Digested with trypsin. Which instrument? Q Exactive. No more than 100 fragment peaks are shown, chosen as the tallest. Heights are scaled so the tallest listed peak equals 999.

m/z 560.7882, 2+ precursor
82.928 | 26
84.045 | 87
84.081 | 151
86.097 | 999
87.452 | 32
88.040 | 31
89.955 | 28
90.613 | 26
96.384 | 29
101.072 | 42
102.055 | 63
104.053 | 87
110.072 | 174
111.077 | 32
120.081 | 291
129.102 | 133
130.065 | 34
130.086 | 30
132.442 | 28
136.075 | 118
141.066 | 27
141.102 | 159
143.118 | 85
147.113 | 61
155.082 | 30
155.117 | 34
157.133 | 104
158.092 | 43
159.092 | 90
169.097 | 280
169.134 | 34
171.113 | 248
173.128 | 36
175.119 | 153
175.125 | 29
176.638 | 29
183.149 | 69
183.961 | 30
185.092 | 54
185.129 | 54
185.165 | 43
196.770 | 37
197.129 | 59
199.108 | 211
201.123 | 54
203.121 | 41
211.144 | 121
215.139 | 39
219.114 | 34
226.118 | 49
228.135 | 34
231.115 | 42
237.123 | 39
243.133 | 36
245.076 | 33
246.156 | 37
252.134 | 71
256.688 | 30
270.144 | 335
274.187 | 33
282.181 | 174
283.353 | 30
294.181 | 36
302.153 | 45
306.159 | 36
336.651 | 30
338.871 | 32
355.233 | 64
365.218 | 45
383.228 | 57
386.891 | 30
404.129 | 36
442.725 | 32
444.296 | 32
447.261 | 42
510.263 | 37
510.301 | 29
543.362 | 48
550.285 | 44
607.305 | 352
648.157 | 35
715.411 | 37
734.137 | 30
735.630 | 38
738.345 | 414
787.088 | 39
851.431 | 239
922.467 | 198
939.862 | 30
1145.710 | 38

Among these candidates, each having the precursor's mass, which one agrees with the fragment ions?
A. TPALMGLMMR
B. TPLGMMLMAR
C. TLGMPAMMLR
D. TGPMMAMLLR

(A)

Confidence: high
Annotated peaks: imm L/I 86.10 | imm M 104.05 | PA-CO internal 141.10 | AL-CO internal 157.13 | y1-NH3 158.09 | PA internal 169.10 | a2 171.11 | y1 175.12 | AL internal 185.13 | b2 199.11 | b3-H2O 252.13 | b3 270.14 | PAL internal 282.18 | LMG internal 302.15 | y2 306.16 | a4 355.23 | b4-H2O 365.22 | b4 383.23 | y9(2+) 510.26 | y4 550.29 | y5 607.31 | y6 738.35 | y7 851.43 | y8 922.47